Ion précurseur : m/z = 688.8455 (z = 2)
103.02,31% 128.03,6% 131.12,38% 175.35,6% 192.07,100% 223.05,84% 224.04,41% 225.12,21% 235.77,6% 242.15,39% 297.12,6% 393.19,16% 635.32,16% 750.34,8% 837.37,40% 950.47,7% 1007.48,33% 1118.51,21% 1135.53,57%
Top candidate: IQQGLSDLEMSR, probability 0.99
Modified residues: none | Error: -0.1 ppm | Share of listed intensity explained: 43% | Bond coverage: 6 of 11 | Protein: 5'-3' exonuclease (ypcP, P54161) | Location: 233-244 | Organism: Bacillus subtilis | Neutral mass: 1375.676 Da | Residues whose order the peaks leave open: I1-Q2, G4-L5, L8-E9, M10-R12
Annotated peaks:
393.19  y3
635.32  y5
750.34  y6
837.37  y7
1007.48  y9
1135.53  y10
242.15  b2
1118.51  y10-NH3
225.12  b2-NH3

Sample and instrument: Sample source (organism): Bacillus subtilis subsp. subtilis str. 168. Experimental condition: strain: 168. Digested with trypsin. Instrument = Q Exactive.